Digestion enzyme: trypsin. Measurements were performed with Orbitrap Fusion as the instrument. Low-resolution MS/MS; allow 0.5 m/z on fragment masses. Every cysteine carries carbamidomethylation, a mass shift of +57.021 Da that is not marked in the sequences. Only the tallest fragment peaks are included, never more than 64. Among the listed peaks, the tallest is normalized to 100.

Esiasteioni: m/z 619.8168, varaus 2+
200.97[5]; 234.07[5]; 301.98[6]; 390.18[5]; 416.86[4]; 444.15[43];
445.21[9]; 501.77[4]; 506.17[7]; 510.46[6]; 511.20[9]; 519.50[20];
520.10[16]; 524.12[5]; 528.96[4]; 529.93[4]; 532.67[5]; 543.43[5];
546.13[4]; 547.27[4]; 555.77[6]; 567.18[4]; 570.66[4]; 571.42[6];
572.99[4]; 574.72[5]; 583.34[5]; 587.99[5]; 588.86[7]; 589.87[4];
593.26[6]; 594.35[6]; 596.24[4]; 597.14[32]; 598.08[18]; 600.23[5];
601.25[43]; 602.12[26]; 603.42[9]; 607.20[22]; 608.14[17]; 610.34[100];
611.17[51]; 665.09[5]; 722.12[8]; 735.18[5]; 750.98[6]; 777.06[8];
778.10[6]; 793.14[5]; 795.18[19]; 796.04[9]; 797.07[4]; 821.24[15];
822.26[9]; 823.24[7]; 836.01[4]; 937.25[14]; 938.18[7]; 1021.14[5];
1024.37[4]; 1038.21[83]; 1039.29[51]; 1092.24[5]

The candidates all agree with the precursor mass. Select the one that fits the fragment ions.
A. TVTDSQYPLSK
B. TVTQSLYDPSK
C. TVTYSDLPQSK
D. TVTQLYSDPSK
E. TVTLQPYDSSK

A: TVTDSQYPLSK.

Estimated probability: 0.99
Interpreted peaks: {"y2": 234.07, "y4": 444.15, "y5": 607.20, "y6": 735.18, "y7": 822.26, "y8": 937.25, "y9": 1038.21, "y9^2": 519.50, "b2": 200.97, "b3": 301.98, "b7": 795.18, "b10": 1092.24, "b7-18": 777.06, "p-18^2": 610.34, "y4+i": 445.21, "b7+i": 796.04, "y8+i": 938.18, "y9+i": 1039.29}